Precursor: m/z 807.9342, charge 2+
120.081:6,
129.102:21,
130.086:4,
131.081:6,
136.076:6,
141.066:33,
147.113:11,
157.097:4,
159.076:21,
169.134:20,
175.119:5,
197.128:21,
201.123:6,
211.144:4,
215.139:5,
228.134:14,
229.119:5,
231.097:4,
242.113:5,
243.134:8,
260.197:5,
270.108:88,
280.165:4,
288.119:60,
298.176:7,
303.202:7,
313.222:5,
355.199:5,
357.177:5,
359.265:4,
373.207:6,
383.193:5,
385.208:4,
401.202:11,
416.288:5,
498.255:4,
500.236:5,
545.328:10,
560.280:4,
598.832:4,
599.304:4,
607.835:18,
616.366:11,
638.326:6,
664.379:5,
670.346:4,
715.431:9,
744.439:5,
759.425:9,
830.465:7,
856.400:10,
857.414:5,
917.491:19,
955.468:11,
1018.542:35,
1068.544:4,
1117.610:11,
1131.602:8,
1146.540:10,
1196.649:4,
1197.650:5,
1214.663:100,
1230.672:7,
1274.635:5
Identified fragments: y1+ (147.113); y2+ (260.197); y3+ (359.265); y5+ (545.328); y6+ (616.366); y7+ (715.431); y8+ (830.465); y9+ (917.491); y10+ (1018.542); y11+ (1117.610); y12+ (1214.663); y12++ (607.835); y13++ (664.379); b2+ (159.076); b3+ (288.119); b4+ (401.202); b5+ (498.255); y1-H2O+ (129.102); y1-NH3+ (130.086); y12-H2O+ (1196.649); y12-H2O++ (598.832); b2-H2O+ (141.066); b3-H2O+ (270.108); b4-H2O+ (383.193); a2+ (131.081); a4+ (373.207); internal PV-CO (169.134); internal PV (197.128); internal VT (201.123); internal LP (211.144); internal EL-CO (215.139); internal VAG (228.134); internal EV (229.119); internal TE (231.097); internal EL (243.134); internal PVT-H2O (280.165); internal PVT (298.176); internal VAGE (357.177); internal PVTS (385.208); internal PVTSD (500.236); internal PVTSDV (599.304); y12-H2O+ M+1 (1197.650)
Interpretation: GTELPVTSDVAGEVLK
Confidence: secure, 99%
Molecular formula: C70H119N17O26; Calculated mass: 1613.8512 Da; Explained intensity: 82%; Cleavages seen: 13 of 15; Measured neutral mass: 1613.854 Da; Stretches of unproven order: G1-T2, G12-E13

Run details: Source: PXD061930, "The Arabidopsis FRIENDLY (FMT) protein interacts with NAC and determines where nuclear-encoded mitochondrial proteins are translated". The sample is from Arabidopsis thaliana. The study asks which proteins are near the Arabidopsis FRIENDLY (FMT) protein during translation, using TurboID proximity labelling. Seedlings expressing Turbo-FMT or the Turbo-YFP control were labelled with biotin, with or without prior cycloheximide to block translation. Biotinylated proteins were purified and identified by LC-MS/MS. Sample details: material: seedlings; time: 8 days growth, 6 h biotin labelling; medium: liquid medium; extract: streptavidin-purified biotinylated proteins, on-bead trypsin digest. Digested with trypsin. Instrument for these spectra: Q Exactive Plus.